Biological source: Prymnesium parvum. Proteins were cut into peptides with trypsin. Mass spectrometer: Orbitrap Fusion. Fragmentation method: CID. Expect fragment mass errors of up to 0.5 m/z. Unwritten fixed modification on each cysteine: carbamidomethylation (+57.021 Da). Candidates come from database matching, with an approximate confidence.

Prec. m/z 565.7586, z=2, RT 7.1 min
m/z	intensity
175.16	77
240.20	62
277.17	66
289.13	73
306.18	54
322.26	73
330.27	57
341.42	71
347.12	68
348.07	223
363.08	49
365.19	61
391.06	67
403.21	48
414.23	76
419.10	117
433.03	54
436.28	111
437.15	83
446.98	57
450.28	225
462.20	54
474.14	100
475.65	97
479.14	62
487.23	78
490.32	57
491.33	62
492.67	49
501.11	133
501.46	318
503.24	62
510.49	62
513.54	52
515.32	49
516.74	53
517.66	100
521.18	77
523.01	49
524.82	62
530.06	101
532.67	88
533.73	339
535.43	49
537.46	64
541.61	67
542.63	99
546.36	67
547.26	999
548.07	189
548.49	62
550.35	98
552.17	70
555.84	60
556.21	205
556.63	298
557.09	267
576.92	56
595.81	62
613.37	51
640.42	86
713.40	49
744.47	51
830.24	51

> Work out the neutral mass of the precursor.
Multiplying (m/z − 1.00728) by 2 gives a neutral mass of 1129.503 Da.

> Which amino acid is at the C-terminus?
It is arginine (R).

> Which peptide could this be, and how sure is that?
{"[-17.0265]-QKNHGM[+15.9949]NFR": 0.98}

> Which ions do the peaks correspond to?
  175.16 y1
  322.26 y2
  436.28 y3
  640.42 y5
  240.20 b2
  491.33 b4
  419.10 y3-NH3
  474.14 b4-NH3
  556.63 precursor-H2O^2